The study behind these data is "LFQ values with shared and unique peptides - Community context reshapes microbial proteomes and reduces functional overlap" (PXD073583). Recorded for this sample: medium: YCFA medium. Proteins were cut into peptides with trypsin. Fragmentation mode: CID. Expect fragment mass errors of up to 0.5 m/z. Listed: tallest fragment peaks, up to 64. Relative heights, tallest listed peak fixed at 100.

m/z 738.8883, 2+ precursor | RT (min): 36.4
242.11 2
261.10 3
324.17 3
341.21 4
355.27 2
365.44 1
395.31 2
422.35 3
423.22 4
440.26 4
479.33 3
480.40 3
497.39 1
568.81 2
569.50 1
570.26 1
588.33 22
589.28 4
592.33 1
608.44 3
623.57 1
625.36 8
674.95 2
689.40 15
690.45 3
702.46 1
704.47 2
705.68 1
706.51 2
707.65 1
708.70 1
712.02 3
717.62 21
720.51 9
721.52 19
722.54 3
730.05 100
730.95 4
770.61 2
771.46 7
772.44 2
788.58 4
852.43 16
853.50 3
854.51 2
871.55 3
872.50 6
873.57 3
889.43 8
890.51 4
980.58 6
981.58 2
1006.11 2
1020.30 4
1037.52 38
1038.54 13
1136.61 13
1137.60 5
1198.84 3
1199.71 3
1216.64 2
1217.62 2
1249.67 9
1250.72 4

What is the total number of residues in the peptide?
Its length is 13 residues.

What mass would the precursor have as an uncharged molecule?
Using (m/z − 1.00728) × 2, the mass is 1475.762 Da.

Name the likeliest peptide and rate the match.
* QVLVGQYTPTENK (prob. 0.99)

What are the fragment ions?
261.10 y2+
588.33 y5+
689.40 y6+
852.43 y7+
980.58 y8+
1037.52 y9+
1136.61 y10+
568.81 y10++
1249.67 y11+
341.21 b3+
440.26 b4+
625.36 b6+
788.58 b7+
889.43 b8+
1216.64 b11+
324.17 b3-NH3+
422.35 b4-H2O+
423.22 b4-NH3+
479.33 b5-H2O+
480.40 b5-NH3+
608.44 b6-NH3+
771.46 b7-NH3+
871.55 b8-H2O+
872.50 b8-NH3+
730.05 p-H2O++
589.28 y5+ M+1
690.45 y6+ M+1
772.44 b7-NH3+ M+1
853.50 y7+ M+1
873.57 b8-NH3+ M+1
890.51 b8+ M+1
981.58 y8+ M+1
1038.54 y9+ M+1
1137.60 y10+ M+1
1217.62 b11+ M+1
1250.72 y11+ M+1

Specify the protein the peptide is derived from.
Teichoic acid transport system ATP-binding protein (SAMN02745229_02742, A0A1M5ZVN3, Butyrivibrio fibrisolvens), residues 243 to 255.

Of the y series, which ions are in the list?
y2, y5, y6, y7, y8, y9, y10 and y11.

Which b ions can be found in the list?
b3, b4, b6, b7, b8 and b11.

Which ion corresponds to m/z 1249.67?
m/z 1249.67 is due to y11+, that is, the last 11 residues (LVGQYTPTENK), charge 1+.